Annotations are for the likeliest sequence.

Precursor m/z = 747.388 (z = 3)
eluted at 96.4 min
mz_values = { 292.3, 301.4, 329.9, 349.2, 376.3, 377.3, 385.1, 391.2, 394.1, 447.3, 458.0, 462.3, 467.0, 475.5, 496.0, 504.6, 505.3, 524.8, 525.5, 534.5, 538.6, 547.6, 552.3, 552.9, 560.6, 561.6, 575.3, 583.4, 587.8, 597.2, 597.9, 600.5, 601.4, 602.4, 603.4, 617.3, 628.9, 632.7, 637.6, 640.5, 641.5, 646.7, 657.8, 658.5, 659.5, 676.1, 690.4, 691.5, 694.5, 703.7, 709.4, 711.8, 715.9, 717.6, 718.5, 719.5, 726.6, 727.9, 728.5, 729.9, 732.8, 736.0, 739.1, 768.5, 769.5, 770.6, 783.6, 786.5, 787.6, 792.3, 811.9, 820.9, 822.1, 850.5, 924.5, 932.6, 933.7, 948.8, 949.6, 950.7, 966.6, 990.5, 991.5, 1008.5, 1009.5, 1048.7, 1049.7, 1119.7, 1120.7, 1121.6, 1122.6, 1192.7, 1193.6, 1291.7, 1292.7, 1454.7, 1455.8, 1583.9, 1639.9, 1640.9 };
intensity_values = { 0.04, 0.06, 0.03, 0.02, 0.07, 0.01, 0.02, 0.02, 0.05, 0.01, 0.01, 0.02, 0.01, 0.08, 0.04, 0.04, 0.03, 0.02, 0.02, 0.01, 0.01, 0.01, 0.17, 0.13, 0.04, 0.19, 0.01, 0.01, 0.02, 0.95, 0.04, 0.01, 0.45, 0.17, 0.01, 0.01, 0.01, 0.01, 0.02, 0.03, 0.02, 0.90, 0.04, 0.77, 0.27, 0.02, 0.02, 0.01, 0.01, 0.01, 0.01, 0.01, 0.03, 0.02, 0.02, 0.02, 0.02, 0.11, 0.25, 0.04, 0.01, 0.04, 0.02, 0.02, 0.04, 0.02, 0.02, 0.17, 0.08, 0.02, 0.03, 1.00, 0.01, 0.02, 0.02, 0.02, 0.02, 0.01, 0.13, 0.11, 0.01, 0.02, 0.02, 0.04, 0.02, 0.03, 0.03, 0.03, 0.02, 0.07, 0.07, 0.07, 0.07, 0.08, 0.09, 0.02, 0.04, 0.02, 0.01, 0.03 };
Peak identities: [(301.4, "y3²⁺"), (329.9, "y4²⁺"), (376.3, "y1"), (377.3, "y1 iso1"), (475.5, "y6²⁺"), (560.6, "y8²⁺"), (561.6, "b8²⁺"), (587.8, "b9-H2O²⁺"), (597.2, "b9²⁺"), (601.4, "y3"), (602.4, "y3 iso1"), (637.6, "b10-H2O²⁺"), (640.5, "y4-H2O"), (646.7, "b10²⁺"), (658.5, "y4"), (659.5, "y4 iso1"), (690.4, "b4"), (691.5, "b4 iso1"), (727.9, "b11²⁺"), (769.5, "y5-NH3"), (770.6, "y5-NH3 iso1"), (786.5, "y5"), (787.6, "y5 iso1"), (820.9, "b13²⁺"), (850.5, "b5"), (932.6, "y6-NH3"), (933.7, "y6-NH3 iso1"), (949.6, "y6"), (990.5, "b7-H2O"), (991.5, "b7-H2O iso1"), (1008.5, "b7"), (1009.5, "b7 iso1"), (1048.7, "y7"), (1119.7, "y8"), (1120.7, "y8 iso1"), (1121.6, "b8"), (1192.7, "b9"), (1193.6, "b9 iso1"), (1291.7, "b10"), (1454.7, "b11"), (1639.9, "b13")]
Suggested sequence: [+229.1629]-MEEAC[+57.0215]GTIAVYQGPQK[+229.1629]
ID confidence: almost certain
Alternatives: n/a
Modified residues: a TMT 6/10/11-plex tag on the N-terminus, carbamidomethylation on C5 and a TMT 6/10/11-plex tag on K16
Calculated monoisotopic mass: 2239.1383 Da
Matched intensity: 76%
Backbone bonds with an ion: 10 of 15
From protein: Ras GTPase-activating protein 2 (RASA2, Q15283)
Protein's organism: Homo sapiens
Observed mass: 2239.142 Da
Order not shown by the fragments: M1-A4, G6-T7, P14-Q15

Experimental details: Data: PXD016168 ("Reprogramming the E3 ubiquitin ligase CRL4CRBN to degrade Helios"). This sample is of Homo sapiens origin. Experimental condition: run type: fraction series; strain: Jurkat; material: cells; health: T-cell acute lymphoblastic leukemia cell line; time: 4 hours; tmt channels: vehicle (DMSO) x3, ALV1 1 µM, ALV2 1 µM; fraction: 18. The peptides result from digestion with trypsin. Fragmentation was carried out by CID, with Orbitrap Fusion Lumos as the instrument. Expect fragment mass errors of up to 0.5 m/z.